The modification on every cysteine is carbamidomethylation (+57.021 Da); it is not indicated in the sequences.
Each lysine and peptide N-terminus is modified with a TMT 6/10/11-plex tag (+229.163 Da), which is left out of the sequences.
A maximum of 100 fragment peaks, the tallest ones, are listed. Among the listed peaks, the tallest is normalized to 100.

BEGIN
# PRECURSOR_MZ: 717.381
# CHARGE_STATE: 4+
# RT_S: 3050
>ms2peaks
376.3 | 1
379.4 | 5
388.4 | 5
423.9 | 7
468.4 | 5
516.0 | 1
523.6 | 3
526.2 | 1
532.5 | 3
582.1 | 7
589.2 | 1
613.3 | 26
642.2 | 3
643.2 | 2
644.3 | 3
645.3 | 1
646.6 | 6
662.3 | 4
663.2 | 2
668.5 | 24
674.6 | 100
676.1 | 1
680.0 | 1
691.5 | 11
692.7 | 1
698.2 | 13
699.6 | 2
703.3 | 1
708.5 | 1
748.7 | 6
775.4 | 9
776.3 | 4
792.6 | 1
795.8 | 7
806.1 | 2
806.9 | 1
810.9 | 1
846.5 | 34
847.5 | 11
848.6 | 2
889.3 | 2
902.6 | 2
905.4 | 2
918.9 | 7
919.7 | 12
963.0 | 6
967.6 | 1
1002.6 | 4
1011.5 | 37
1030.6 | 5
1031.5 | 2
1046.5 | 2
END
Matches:
1. YAPTIAPSPEDGFEVQPLHPDK - secure, 99%
Modified residues: only the fixed ones | Chemical formula: C126[13C]8H202N28[15N]2O39 | Calculated monoisotopic mass: 2865.4955 Da | Backbone bonds with an ion: 7 of 21 | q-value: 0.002 | Species: Homo sapiens | Order not fixed by the main ion series: Y1-T4, P7-S8, P9-D11, G12-F13, E14-Q16, P17-K22
Marked peaks: 674.6 -> y_16^3 | 846.5 -> b_6 | 613.3 -> y_14^3 | 668.5 -> y_16-H2O^3 | 698.2 -> y_17^3 | 847.5 -> b_6 isotope | 775.4 -> b_5 | 918.9 -> y_14^2 | 646.6 -> y_9^2 | 748.7 -> y_11^2 | 468.4 -> y_6^2 | 1030.6 -> b_8 | 662.3 -> b_4 | 776.3 -> b_5 isotope | 644.3 -> b_4-H2O | 663.2 -> b_4 isotope | 1031.5 -> b_8 isotope | 645.3 -> b_4-H2O isotope

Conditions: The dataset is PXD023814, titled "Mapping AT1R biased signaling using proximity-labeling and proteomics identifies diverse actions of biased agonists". The sample was obtained from Homo sapiens. Cleavage enzyme: trypsin. Method used for fragmentation: CID. Expect fragment mass errors of up to 0.5 m/z.